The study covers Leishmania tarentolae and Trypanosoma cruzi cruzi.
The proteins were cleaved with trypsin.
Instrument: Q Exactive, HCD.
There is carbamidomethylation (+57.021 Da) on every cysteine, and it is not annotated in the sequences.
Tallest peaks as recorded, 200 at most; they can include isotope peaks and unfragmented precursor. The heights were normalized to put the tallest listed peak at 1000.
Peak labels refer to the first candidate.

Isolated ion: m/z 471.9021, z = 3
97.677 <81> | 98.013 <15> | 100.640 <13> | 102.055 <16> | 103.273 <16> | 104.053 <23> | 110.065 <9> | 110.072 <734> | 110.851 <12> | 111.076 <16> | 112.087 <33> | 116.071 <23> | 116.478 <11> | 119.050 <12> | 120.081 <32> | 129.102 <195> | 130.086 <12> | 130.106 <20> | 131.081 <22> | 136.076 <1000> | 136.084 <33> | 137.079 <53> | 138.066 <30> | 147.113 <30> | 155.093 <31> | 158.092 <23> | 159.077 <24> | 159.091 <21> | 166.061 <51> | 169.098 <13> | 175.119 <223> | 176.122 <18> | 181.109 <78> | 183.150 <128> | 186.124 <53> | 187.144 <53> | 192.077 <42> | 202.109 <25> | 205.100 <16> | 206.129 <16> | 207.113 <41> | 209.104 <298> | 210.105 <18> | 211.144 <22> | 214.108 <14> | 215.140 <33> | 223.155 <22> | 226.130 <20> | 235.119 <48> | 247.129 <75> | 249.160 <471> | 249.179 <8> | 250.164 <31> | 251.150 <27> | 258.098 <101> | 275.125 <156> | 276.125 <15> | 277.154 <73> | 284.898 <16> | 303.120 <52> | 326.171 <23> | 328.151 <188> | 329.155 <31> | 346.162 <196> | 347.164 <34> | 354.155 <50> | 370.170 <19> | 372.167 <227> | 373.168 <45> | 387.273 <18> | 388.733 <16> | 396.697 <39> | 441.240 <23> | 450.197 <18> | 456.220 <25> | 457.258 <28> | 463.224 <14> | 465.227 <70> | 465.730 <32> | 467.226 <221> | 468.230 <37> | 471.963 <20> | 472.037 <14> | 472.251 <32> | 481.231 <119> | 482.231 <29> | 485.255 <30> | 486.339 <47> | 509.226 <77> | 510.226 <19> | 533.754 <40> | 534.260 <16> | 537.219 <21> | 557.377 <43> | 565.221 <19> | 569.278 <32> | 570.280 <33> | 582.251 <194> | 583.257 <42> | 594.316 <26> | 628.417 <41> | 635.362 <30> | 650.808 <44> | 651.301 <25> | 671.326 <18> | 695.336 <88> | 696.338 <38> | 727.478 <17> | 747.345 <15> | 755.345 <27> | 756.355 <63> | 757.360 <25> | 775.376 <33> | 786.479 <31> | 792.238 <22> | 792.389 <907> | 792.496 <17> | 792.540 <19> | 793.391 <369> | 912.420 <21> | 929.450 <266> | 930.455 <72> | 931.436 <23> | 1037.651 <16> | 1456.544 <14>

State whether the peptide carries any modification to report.
No, nothing to report.

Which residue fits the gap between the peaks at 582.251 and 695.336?
The step is 113.085; leucine or isoleucine (L/I) has residue mass 113.084 and matches it.

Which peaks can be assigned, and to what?
175.119	y1 +R
467.226	y3 +YE
582.251	y4 +D
695.336	y5 +I
792.389	y6 +P
396.697	y6(2+)
929.450	y7 +H
465.227	y7(2+)
533.754	y8(2+) +H
569.278	y9(2+) +A
650.808	y10(2+) +Y
277.154	b2 +LY
485.255	b4 +AH
158.092	y1-NH3
450.197	y3-NH3
565.221	y4-NH3
912.420	y7-NH3
456.220	y7-H2O(2+)
249.160	a2
457.258	a4
181.109	internal AH-CO
183.150	internal PI-CO
209.104	internal AH
211.144	internal PI
235.119	internal HP
247.129	internal HH-CO
275.125	internal HH
326.171	internal PID
346.162	internal AHH
372.167	internal YAH
509.226	internal YAHH
102.055	Imm-E
110.072	Imm-H
112.087	Imm-R-NH3
136.076	Imm-Y
111.076	Imm-H 13C
137.079	Imm-Y 13C
176.122	y1 13C
210.105	internal AH 13C
250.164	a2 13C
347.164	internal AHH 13C
373.168	internal YAH 13C
465.730	y7(2+) 13C
468.230	y3 13C
510.226	internal YAHH 13C
534.260	y8(2+) 13C
583.257	y4 13C
696.338	y5 13C
793.391	y6 13C
930.455	y7 13C

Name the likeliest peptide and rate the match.
LYAHHPIDYER - very high

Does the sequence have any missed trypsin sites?
No, none.

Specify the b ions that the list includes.
b2 and b4.